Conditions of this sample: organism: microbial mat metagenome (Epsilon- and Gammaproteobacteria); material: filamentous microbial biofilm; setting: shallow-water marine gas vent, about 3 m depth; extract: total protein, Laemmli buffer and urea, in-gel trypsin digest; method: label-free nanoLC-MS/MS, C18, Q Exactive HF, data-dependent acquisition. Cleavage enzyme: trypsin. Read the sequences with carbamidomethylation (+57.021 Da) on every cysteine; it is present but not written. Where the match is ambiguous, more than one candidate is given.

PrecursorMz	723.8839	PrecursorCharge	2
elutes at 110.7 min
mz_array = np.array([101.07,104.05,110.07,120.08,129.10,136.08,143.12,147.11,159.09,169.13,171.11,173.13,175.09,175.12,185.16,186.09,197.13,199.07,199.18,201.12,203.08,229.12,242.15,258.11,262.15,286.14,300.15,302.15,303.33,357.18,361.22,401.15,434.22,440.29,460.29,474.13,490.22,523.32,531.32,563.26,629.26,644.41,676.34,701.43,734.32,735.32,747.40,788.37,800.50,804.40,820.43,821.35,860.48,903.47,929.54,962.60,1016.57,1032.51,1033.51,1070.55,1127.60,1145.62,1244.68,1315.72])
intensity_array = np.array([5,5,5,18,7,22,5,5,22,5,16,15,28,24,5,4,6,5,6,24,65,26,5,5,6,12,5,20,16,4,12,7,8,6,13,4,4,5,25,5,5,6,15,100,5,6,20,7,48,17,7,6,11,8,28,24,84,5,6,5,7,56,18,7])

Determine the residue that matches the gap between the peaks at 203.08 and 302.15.
The interval measures 99.07 and matches valine (V), residue mass 99.07.

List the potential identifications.
MAVESDVGLAIVSR
P(correct): 99%

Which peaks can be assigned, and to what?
[(104.05, "imm M"), (175.09, "a2"), (175.12, "y1"), (203.08, "b2"), (242.15, "internal GLA"), (262.15, "y2"), (300.15, "internal AVE"), (302.15, "b3"), (361.22, "y3"), (929.54, "y9"), (1016.57, "y10"), (1127.60, "y11-H2O"), (1145.62, "y11"), (1244.68, "y12"), (1315.72, "y13")]

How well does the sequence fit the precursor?
The m/z calculates to 723.8847, so the error is -1.1 ppm.

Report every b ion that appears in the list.
b2 and b3.

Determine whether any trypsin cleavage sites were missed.
There are none.